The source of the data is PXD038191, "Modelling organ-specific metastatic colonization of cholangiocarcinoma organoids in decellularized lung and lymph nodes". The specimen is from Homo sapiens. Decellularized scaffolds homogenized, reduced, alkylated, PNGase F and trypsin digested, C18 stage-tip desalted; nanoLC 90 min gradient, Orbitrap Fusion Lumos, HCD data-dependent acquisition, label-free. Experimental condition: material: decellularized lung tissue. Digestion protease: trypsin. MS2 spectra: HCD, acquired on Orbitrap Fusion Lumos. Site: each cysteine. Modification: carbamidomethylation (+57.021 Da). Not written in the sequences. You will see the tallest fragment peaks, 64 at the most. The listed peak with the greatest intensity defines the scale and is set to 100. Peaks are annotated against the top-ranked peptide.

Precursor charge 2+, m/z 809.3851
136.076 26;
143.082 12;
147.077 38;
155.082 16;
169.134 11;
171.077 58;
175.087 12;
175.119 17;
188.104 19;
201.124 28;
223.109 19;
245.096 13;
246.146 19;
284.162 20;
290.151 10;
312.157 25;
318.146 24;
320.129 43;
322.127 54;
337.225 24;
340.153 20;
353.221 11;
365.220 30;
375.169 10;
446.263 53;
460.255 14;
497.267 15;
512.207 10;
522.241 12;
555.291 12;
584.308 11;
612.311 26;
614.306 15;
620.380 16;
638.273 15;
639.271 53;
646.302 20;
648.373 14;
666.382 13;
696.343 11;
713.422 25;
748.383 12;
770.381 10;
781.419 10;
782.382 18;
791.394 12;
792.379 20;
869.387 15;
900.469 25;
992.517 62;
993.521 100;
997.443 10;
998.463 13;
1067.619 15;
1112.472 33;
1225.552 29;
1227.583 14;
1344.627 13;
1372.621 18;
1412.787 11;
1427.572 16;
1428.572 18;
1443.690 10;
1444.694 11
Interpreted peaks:
* 147.077 = y1
* 246.146 = y2
* 869.387 = b7
* 997.443 = b8
* 1112.472 = b9
* 1225.552 = b10
* 1372.621 = b11
* 318.146 = b3-H2O
* 1344.627 = a11
Proposed peptide: FSTFDRDQDLFVQ (confidence 0.85)
Elemental formula: C73H104N18O24 | Error: +5.3 ppm | Matched intensity: 14% | Bonds covered: 6 of 12 | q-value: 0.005 | From protein: Microfibril-associated glycoprotein 4 (MFAP4, P55083) | Order not shown by the fragments: F1-D7